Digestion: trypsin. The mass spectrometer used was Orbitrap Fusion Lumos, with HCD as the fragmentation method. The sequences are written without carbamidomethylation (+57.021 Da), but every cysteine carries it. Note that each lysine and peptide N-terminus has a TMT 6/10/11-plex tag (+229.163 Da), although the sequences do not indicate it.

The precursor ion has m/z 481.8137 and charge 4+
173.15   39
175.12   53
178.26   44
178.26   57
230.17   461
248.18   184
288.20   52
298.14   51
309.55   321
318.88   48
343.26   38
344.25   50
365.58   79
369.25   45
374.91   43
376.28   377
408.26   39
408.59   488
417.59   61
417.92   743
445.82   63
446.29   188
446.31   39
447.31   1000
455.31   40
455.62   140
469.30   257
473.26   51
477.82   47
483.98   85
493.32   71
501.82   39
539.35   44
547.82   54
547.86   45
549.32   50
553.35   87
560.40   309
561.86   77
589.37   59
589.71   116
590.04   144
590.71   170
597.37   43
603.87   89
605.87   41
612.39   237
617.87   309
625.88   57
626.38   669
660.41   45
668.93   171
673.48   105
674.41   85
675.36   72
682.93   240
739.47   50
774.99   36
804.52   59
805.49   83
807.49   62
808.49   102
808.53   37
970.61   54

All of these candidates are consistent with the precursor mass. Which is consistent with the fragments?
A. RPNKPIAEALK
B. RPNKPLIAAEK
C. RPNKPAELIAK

Candidate C: RPNKPAELIAK. Series b and y, matched ions: 9 for A, 6 for B and 17 for C.

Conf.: 99%
Fragment annotation: 376.28 (y1); 447.31 (y2); 560.40 (y3); 673.48 (y4); 970.61 (y7); 597.37 (b3); 477.82 (b4++); 318.88 (b4+++); 561.86 (b6++); 374.91 (b6+++); 626.38 (b7++); 417.92 (b7+++); 682.93 (b8++); 455.62 (b8+++); 739.47 (b9++); 493.32 (b9+++); 774.99 (b10++); 469.30 (b4-NH3++); 553.35 (b6-NH3++); 617.87 (b7-NH3++); 674.41 (b8-NH3++); 298.14 (internal PAE); 230.17 (cleaved tag)